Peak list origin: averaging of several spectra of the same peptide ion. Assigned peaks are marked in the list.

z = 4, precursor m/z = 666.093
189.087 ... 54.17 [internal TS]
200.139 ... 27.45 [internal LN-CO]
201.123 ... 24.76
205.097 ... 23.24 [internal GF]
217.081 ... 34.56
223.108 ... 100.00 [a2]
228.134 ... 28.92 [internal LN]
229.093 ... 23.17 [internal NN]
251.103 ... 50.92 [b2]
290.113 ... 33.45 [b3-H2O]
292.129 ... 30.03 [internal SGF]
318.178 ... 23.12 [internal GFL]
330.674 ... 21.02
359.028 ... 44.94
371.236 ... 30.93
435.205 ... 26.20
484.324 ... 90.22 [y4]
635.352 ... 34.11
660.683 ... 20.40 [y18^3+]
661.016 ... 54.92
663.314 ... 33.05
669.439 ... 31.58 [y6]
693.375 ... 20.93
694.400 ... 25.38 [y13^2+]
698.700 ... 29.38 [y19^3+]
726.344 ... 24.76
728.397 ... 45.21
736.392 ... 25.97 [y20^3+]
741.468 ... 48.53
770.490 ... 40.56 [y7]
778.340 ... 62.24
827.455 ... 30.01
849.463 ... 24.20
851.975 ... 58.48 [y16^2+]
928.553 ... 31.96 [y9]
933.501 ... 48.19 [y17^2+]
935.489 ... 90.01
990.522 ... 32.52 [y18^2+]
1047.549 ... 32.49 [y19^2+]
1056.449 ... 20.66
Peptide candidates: {"YSGFLNNYSDLKETTSATGKPVLR": 0.90}
Modified residues: none; Elemental formula: C118H185N31O39; Calculated monoisotopic mass: 2660.3446 Da; Bonds covered: 11 of 23; Source protein: Uncharacterized lipoprotein YdcL (ydcL, P64451); Organism: Escherichia coli

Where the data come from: The origin of the sample is Escherichia coli. Which fragmentation method? HCD.